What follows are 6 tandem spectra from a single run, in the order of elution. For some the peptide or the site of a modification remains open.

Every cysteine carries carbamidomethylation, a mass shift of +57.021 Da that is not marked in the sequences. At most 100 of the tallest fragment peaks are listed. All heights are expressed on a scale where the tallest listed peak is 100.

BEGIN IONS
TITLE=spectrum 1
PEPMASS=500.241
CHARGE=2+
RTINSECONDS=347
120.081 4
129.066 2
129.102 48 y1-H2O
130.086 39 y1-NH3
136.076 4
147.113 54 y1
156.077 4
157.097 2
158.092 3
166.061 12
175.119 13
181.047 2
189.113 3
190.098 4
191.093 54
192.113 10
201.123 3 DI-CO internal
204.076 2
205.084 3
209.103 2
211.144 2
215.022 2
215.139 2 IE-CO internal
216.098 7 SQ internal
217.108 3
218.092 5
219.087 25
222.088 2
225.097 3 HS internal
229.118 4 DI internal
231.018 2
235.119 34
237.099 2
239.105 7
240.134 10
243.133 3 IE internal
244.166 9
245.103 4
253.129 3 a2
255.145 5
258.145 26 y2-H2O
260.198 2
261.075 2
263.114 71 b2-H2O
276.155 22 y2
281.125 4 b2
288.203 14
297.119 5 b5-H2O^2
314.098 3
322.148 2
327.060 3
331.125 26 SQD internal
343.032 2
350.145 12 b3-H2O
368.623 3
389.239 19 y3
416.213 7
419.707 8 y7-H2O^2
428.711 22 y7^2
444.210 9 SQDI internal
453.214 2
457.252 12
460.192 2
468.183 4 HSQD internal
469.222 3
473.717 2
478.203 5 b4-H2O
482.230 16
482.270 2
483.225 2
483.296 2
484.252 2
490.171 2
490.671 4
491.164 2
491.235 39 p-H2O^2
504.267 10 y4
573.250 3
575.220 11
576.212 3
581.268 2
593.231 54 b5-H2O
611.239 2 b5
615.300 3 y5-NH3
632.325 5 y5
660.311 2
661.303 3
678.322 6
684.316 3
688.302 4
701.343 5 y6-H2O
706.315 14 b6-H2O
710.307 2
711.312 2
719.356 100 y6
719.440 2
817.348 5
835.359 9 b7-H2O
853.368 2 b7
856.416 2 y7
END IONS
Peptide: [Acetyl]-THSQDIEK
Confidence in the match: 0.90
Matched intensity: 63%
Protein: Tyrosine-protein kinase Fes/Fps (FES, P07332)
Position in protein: 130-137
Observed mass: 998.467 Da

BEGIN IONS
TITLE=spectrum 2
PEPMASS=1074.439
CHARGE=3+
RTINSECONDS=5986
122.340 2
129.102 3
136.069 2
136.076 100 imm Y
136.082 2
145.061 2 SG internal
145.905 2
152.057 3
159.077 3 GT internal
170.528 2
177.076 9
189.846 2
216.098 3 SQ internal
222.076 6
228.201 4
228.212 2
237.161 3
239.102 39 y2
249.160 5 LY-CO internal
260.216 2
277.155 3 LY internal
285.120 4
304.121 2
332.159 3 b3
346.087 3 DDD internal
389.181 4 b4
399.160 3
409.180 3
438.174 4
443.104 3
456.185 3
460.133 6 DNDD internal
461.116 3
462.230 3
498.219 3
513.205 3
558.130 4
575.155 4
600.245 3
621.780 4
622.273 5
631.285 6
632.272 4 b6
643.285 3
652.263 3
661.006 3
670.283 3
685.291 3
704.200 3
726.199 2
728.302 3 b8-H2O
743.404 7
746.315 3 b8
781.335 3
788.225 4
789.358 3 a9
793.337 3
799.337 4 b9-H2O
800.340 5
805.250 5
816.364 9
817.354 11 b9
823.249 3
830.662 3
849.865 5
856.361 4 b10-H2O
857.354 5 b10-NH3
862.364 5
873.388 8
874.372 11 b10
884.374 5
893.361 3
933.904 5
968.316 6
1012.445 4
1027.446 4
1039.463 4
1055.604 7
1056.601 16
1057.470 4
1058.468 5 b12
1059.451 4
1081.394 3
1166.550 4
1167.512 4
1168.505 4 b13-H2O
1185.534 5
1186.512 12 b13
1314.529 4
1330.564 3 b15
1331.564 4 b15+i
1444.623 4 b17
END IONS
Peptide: FPSGNQ[Deamidated]GGAGPSQGSGGGTGGSVYTEDNDDDLYG
Confidence in the match: 0.45
Lower-ranked matches: FPSGN[Deamidated]QGGAGPSQGSGGGTGGSVYTEDNDDDLYG, 0.35; FPSGNQGGAGPSQ[Deamidated]GSGGGTGGSVYTEDNDDDLYG, 0.05
Too few site-determining ions to place the modification firmly.
Protein: Transitional endoplasmic reticulum ATPase (VCP, P55072)
Position in protein: 773-806
Observed mass: 3220.295 Da

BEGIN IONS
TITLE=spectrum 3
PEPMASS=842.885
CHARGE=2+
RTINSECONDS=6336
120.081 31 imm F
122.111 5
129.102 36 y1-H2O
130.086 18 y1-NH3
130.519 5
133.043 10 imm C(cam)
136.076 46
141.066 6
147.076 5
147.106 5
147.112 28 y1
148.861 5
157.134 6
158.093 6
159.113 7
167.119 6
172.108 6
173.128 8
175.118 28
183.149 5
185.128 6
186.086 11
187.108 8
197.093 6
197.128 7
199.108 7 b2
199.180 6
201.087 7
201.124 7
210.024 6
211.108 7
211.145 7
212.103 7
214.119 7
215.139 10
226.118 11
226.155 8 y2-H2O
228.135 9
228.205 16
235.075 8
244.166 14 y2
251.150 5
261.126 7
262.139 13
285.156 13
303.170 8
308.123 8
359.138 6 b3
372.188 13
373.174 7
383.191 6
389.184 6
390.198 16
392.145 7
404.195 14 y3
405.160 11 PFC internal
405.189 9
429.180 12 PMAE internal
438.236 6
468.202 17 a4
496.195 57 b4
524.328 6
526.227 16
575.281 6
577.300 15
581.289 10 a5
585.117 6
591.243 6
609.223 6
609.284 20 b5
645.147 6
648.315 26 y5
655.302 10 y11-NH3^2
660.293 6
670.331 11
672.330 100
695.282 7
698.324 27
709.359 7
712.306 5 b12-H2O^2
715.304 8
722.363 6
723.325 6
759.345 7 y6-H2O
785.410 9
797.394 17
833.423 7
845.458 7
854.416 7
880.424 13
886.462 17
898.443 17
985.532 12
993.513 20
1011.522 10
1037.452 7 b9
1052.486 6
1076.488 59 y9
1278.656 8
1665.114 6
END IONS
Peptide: [Acetyl]-GVCHIPMAEPFCPK
Confidence in the match: 0.85
Matched intensity: 33%
Protein: S-methyl-5'-thioadenosine phosphorylase (MTAP, Q13126)
Position in protein: 134-147
Observed mass: 1683.755 Da

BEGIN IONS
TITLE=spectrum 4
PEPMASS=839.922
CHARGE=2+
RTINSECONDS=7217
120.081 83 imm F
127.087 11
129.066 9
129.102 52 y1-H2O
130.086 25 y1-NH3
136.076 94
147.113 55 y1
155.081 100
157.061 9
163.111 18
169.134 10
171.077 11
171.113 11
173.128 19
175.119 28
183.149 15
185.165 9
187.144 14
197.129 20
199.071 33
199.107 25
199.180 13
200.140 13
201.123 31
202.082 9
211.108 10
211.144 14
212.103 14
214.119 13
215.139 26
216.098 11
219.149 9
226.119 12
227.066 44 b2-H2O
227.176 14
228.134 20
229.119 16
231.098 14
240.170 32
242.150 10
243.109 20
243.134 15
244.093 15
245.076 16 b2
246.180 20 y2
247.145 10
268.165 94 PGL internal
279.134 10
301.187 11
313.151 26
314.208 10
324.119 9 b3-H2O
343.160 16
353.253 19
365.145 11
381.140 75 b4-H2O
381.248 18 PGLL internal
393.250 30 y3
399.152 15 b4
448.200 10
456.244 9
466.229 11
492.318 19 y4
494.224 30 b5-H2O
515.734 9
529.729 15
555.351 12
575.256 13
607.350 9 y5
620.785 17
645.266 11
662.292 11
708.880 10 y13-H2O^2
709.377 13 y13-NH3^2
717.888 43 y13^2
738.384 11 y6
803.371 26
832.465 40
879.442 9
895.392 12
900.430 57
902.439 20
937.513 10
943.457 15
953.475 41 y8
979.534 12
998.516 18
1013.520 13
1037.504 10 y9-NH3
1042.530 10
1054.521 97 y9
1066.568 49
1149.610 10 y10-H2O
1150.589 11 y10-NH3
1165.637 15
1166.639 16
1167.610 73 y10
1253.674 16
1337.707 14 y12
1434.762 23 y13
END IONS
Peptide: [Acetyl]-SDPGLLTNTMDVFVK
Confidence in the match: 0.60
Observed mass: 1677.829 Da

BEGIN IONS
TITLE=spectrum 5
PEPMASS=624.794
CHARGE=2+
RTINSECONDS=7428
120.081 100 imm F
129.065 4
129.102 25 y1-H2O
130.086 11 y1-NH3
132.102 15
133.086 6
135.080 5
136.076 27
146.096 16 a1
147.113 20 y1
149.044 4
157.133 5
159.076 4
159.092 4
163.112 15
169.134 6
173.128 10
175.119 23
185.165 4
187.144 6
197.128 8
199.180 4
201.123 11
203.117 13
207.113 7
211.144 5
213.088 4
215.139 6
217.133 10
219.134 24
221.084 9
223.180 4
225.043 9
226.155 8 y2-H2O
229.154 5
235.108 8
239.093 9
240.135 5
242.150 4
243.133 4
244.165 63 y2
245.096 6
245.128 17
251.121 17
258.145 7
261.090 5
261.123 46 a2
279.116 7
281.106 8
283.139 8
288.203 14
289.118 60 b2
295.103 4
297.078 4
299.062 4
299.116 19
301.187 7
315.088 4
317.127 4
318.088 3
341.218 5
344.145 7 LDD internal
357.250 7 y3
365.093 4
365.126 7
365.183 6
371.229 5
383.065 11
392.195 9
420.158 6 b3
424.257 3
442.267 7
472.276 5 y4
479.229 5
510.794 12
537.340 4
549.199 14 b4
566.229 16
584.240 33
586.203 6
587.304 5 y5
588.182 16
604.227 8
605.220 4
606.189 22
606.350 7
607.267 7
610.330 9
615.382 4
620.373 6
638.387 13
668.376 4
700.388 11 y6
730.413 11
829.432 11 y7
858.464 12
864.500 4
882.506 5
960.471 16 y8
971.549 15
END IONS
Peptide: [Delta:H(2)C(2)]-FDMELDDLPK
Confidence in the match: 0.85
Matched intensity: 38%
Protein: Mitogen-activated protein kinase 1 (MAPK1, P28482)
Position in protein: 331-340
Observed mass: 1247.573 Da

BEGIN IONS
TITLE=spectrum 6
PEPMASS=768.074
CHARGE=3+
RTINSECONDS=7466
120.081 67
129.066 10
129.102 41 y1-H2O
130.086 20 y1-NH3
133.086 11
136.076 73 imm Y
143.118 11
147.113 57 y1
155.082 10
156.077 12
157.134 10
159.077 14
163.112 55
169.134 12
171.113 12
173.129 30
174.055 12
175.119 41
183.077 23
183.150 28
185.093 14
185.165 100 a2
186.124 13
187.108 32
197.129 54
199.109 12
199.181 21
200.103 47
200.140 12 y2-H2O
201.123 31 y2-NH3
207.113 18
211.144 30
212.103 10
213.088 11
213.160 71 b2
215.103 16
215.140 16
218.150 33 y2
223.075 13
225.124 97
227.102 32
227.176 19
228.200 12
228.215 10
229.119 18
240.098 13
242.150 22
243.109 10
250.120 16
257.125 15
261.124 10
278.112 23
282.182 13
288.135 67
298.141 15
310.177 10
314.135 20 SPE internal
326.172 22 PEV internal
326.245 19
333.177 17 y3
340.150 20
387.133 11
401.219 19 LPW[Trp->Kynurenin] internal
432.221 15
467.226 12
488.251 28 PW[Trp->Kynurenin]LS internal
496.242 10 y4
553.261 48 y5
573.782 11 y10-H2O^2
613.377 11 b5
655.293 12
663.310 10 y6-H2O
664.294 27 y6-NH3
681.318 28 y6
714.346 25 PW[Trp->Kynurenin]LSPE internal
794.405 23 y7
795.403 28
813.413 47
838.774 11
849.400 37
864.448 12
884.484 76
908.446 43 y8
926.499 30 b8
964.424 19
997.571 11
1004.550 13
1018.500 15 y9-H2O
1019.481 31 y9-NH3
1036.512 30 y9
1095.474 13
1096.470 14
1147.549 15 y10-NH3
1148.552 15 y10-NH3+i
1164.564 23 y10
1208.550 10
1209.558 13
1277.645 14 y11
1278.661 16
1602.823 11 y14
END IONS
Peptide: VLPW[Trp->Kynurenin]LSPEVLQQNLQGYDAK
Confidence in the match: 0.85
Matched intensity: 39%
Protein: STE20-related kinase adapter protein alpha (STRADA, Q7RTN6)
Position in protein: 240-259
Observed mass: 2301.200 Da

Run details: Taxon: Homo sapiens. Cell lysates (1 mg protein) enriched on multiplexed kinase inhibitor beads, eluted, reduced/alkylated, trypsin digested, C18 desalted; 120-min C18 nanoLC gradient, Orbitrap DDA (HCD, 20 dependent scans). Conditions of this sample: strain: MOLM-14; material: cells; genotype: NRAS G12C; extract: multiplexed kinase inhibitor bead enrichment. The protease here was trypsin. Spectra from Q Exactive HF, fragmentation method HCD.